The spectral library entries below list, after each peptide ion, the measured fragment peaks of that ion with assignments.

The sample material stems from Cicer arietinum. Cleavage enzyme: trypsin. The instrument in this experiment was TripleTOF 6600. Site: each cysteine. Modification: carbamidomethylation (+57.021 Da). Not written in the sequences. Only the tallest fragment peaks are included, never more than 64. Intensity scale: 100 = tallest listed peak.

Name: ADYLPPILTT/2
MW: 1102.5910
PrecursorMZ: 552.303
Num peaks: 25
120.067 20 y1
120.084 20
131.048 40
136.077 100 imm. Y
157.063 40
175.074 60
221.110 40 y2
308.199 100
312.155 20
312.189 20
319.225 60
335.148 40
350.133 80 b3
367.193 40
417.221 40
474.730 40
504.325 60
522.281 20
522.329 20 int PPILT
605.333 21
605.374 40
641.375 99 y6
642.322 20
770.409 40 b7
939.486 18
Match probability: 99%

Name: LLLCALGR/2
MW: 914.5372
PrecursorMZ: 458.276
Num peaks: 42
120.085 9
130.095 5
159.092 5
175.121 5 y1
199.180 57 a2
227.176 35 b2
232.133 5
246.122 7
254.153 7
263.140 16
274.118 5
345.179 19
345.231 5 y3
416.262 28 y4
426.121 7
448.236 5
495.241 11
503.757 7
529.312 9
571.325 5 b5
576.293 73 y5
598.371 5
628.327 4
632.310 4
658.362 4
667.391 4
689.372 100 y6
690.325 2
690.429 2
715.373 7
715.430 2
802.396 5
802.464 14 y7
878.435 4
895.459 4
975.523 1
1006.494 1
1023.507 1
1191.620 1
1226.887 1
1364.026 1
1413.774 2
Match probability: 99%